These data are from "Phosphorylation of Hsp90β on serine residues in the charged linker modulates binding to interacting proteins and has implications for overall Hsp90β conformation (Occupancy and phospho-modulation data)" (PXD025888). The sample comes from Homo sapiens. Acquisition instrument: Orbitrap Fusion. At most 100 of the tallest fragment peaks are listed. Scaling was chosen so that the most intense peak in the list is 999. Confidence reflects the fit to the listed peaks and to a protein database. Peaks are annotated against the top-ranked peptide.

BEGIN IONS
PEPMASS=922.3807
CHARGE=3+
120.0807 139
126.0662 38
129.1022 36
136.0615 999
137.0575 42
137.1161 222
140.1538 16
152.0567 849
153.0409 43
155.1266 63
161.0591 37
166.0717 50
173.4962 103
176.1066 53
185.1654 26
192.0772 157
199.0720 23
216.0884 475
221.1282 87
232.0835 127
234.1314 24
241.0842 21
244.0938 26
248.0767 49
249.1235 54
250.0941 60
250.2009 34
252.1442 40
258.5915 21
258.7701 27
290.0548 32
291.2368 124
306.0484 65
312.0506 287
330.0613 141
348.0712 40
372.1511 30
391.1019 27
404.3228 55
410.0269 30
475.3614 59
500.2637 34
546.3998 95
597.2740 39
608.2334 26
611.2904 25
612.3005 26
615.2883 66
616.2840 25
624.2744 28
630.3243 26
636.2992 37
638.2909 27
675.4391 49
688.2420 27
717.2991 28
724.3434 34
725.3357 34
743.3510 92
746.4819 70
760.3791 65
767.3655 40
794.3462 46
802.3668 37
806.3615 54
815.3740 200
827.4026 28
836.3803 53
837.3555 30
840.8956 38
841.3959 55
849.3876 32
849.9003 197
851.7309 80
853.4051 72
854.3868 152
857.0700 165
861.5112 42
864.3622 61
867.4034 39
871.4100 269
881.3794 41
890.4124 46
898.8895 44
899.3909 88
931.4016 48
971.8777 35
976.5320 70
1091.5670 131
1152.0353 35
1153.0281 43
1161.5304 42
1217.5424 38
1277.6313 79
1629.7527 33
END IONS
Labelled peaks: y1 = 155.1266, y2 = 291.2368, y3 = 404.3228, y4 = 475.3614, y5 = 546.3998, y6 = 675.4391, y7 = 746.4819, y8 = 861.5112, y9 = 976.5320, y10 = 1091.5670, y12 = 1277.6313, b2 = 249.1235, b4 = 500.2637, b5 = 615.2883, b6 = 743.3510, b7 = 871.4100, y1-H2O = 137.1161, y12-H2O^2 = 630.3243, y17-H3PO4^2 = 898.8895, b5-H2O = 597.2740, b6-H2O = 725.3357, b7-H2O = 853.4051, b7-NH3 = 854.3868, a2 = 221.1282, internal DQQ = 372.1511, imm. F = 120.0807, b5 iso1 = 616.2840, y17-H3PO4^2 iso1 = 899.3909
Likeliest peptide: FTDK[+8.0142]DQQPS[+79.9663]GS[+79.9663]EGEDDDAEAALK[+8.0142]K[+8.0142], 0.99
Modified residues: a heavy SILAC label on K4, phosphorylation on S9, phosphorylation on S11, a heavy SILAC label on K23 and a heavy SILAC label on K24 | Molecular formula: C88[13C]18H167N23[15N]6O52P2 | Calculated mass: 2764.1216 Da | Matched intensity: 28% | Backbone bonds with an ion: 16 of 23 | Source protein: THUMP domain-containing protein 1 (THUMPD1, Q9NXG2) | Protein positions: 78-101 | Protein's organism: Homo sapiens | Neutral mass: 2764.120 Da